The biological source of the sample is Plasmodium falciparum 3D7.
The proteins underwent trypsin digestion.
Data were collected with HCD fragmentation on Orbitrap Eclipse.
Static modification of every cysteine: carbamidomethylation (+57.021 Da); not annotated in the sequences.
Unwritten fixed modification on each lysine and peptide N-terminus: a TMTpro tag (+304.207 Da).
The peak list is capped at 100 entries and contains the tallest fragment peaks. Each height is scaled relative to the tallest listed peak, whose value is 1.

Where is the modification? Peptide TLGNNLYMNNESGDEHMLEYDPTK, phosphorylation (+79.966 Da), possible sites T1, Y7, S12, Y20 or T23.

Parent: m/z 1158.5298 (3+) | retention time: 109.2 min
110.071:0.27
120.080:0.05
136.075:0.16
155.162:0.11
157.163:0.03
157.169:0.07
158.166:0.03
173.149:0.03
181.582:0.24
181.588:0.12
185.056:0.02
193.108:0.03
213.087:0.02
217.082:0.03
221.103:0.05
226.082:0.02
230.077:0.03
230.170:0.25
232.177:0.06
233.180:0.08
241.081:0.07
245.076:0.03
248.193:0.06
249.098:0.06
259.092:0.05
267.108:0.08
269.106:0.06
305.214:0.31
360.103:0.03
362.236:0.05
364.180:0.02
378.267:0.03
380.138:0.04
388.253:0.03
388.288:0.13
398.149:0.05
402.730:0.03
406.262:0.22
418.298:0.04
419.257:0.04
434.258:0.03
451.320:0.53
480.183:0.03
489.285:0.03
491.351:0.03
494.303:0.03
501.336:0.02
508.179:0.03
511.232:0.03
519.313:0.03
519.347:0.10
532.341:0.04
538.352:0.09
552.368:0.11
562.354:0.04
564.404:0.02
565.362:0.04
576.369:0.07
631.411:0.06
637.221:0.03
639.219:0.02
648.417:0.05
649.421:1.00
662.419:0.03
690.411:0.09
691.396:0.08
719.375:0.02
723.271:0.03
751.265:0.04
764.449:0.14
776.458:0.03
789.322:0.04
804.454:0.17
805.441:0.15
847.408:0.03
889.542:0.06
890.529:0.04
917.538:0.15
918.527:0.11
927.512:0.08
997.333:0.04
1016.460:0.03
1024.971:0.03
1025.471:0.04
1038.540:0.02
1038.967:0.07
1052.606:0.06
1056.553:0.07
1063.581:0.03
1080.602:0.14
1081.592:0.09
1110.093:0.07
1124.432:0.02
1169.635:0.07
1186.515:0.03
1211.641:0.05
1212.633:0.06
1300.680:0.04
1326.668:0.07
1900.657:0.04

The position is S12, as in TLGNNLYMNNES[+79.9663]GDEHMLEYDPTK. With the modification on S12 there is a fit to b7 at 1080.602 and b8 at 1211.641; with it on Y7 there is not. Checked against y5 at 927.512, y6 at 1056.553 and y7 at 1169.635: S12 fits, no fit for Y20. What is seen for b1 at 406.262, b5 at 804.454 and b6 at 917.538 fits S12 and does not fit T1.

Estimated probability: 99%
Ion assignments:
- 649.421: y3
- 451.320: y1
- 305.214: cleaved tag
- 110.071: Imm-H
- 406.262: b1
- 804.454: b5
- 136.075: Imm-Y
- 917.538: b6
- 1080.602: b7
- 764.449: y4
- 552.368: y2
- 519.347: b2
- 690.411: b4
- 267.108: int EH
- 927.512: y5
- 1056.553: y6
- 1169.635: y7
- 576.369: b3
- 249.098: int EH-H2O
- 269.106: int HM
- 631.411: y3-H2O
- 889.542: a6
- 1052.606: a7
- 398.149: int EHM
- 1211.641: b8
- 380.138: int EHM-H2O
- 1300.680: y8
- 378.267: a1
- 491.351: a2
- 511.232: int EHML
- 245.076: int DE
- 1063.581: b7-NH3
- 217.082: int DE-CO
- 776.458: a5
- 662.419: a4
- 1038.540: y6-H2O
- 501.336: b2-H2O
- 719.375: y9(2+)
- 213.087: int DP